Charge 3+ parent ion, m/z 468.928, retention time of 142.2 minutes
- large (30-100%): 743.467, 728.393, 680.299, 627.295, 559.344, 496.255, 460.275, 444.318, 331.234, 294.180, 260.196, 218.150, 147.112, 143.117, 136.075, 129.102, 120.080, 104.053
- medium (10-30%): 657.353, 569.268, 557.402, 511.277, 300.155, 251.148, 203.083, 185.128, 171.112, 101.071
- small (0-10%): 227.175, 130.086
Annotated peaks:
101.071  imm Q
129.102  y1-H2O
130.086  y1-NH3
136.075  imm Y
147.112  y1
185.128  b2
218.150  y2
300.155  internal GEL
331.234  y3
444.318  y4
557.402  y5
743.467  y7
Top candidate: IAEGYQGELLLAK
Est. probability: 0.99
Modifications: none
Chemical formula: C64H105N15O20
Calculated monoisotopic mass: 1403.7660 Da
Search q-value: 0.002
Protein match: Thioredoxin (trx, Q88QI2)
Taxon: Pseudomonas putida
Precursor neutral mass: 1403.762 Da

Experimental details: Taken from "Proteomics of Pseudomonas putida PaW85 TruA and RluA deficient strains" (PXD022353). Sample species: Pseudomonas putida KT2440. Conditions of this sample: strain: PaW85 (KT2440 isogenic); material: whole cells; genotype: rluA deletion; medium: M9 glucose + casamino acids; time: mid-log phase. The peptides come from proteins digested with trypsin. The spectra were recorded on LTQ Orbitrap XL.